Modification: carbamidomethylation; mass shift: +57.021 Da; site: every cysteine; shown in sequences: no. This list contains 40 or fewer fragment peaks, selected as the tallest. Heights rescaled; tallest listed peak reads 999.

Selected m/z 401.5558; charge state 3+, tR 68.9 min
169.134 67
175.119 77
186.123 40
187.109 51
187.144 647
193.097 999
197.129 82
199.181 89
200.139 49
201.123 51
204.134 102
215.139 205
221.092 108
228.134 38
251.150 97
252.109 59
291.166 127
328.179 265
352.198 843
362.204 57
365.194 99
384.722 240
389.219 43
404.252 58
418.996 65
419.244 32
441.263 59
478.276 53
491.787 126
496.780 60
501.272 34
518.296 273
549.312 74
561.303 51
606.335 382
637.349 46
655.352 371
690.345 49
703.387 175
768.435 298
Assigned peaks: y2 = 204.134 | y3 = 291.166 | y4 = 404.252 | y5 = 518.296 | y6 = 655.352 | y6(2+) = 328.179 | y7 = 768.435 | y7(2+) = 384.722 | y8(2+) = 441.263 | y9(2+) = 491.787 | b2 = 221.092 | y2-H2O = 186.123 | y2-NH3 = 187.109 | a2 = 193.097 | TI-CO internal = 187.144 | TI-H2O internal = 197.129 | NL-CO internal = 200.139 | LS internal = 201.123 | TI internal = 215.139 | NL internal = 228.134 | IH internal = 251.150 | HN internal = 252.109 | IHN internal = 365.194 | IIHN internal = 478.276
Peptide call: GYTIIHNLSGK
Posterior probability: 99%
Chemical formula: C54H87N15O16 | Precursor mass error: +0.0 ppm | Intensity explained: 68% | Backbone bonds with an ion: 8 of 10 | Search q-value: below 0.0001 | Species: Aquifex aeolicus

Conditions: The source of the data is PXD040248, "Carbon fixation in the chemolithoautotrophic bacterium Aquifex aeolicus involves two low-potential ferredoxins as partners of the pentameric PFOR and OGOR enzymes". Taxonomy: Aquifex aeolicus. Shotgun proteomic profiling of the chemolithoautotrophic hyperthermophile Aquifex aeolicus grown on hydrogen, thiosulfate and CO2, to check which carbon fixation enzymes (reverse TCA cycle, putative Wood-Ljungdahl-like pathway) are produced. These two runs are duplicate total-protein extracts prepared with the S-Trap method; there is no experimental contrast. Recorded for this sample: strain: VF5; material: cells; medium: SME mineral medium with thiosulfate under H2/CO2; time: late exponential phase; extract: total protein extract (5% SDS), S-Trap digestion. Protease used: trypsin. Run on Q Exactive, fragmented with HCD.